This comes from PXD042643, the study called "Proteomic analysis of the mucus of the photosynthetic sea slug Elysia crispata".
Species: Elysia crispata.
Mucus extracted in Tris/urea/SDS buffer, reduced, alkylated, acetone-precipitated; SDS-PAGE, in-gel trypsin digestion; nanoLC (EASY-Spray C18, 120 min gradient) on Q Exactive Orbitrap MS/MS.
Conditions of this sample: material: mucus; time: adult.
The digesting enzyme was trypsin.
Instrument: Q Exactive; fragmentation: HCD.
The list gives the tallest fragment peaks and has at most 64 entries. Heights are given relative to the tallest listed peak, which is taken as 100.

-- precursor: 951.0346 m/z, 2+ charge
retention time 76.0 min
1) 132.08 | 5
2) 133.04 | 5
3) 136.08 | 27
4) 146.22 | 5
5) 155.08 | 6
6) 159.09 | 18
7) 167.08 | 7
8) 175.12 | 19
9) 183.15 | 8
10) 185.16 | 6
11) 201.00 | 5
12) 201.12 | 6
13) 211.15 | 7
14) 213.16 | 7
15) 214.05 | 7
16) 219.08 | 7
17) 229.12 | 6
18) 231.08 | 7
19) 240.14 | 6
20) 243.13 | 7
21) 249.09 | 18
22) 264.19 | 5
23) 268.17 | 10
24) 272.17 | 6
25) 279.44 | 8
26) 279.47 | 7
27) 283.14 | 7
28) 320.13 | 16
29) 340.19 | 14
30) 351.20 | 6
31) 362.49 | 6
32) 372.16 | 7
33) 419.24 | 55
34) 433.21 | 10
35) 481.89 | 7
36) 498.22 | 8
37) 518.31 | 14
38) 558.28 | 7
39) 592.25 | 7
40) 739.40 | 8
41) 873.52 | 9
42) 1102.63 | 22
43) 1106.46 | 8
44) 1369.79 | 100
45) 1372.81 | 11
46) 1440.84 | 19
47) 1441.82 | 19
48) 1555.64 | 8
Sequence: VLTM(ox)APGLTQLEIVPFR
Probability correct: 99%
Alternative assignments: -
Modified residues: oxidation on M4; Error: +2.9 ppm; Intensity explained: 56%; Bond coverage: 8 of 16; Order taken from the database: V1-L2, T3-M4, P6-L8, T9-Q10, L11-I13, P15-F16
Peak labels:
1) 132.08 | 5 ?
2) 133.04 | 5 ?
3) 136.08 | 27 ?
4) 146.22 | 5 ?
5) 155.08 | 6 PG internal
6) 159.09 | 18 ?
7) 167.08 | 7 ?
8) 175.12 | 19 y_1+
9) 183.15 | 8 ?
10) 185.16 | 6 a_2+
11) 201.00 | 5 ?
12) 201.12 | 6 ?
13) 211.15 | 7 ?
14) 213.16 | 7 b_2+
15) 214.05 | 7 ?
16) 219.08 | 7 M(ox)A internal
17) 229.12 | 6 ?
18) 231.08 | 7 TM(ox)-H2O internal
19) 240.14 | 6 ?
20) 243.13 | 7 LE internal
21) 249.09 | 18 TM(ox) internal
22) 264.19 | 5 ?
23) 268.17 | 10 PGL internal
24) 272.17 | 6 ?
25) 279.44 | 8 ?
26) 279.47 | 7 ?
27) 283.14 | 7 ?
28) 320.13 | 16 TM(ox)A internal
29) 340.19 | 14 ?
30) 351.20 | 6 ?
31) 362.49 | 6 ?
32) 372.16 | 7 ?
33) 419.24 | 55 y_3+
34) 433.21 | 10 LTM(ox)A internal
35) 481.89 | 7 ?
36) 498.22 | 8 ?
37) 518.31 | 14 y_4+
38) 558.28 | 7 ?
39) 592.25 | 7 ?
40) 739.40 | 8 ?
41) 873.52 | 9 y_7+
42) 1102.63 | 22 y_9+
43) 1106.46 | 8 ?
44) 1369.79 | 100 y_12+
45) 1372.81 | 11 ?
46) 1440.84 | 19 y_13+
47) 1441.82 | 19 ?
48) 1555.64 | 8 ?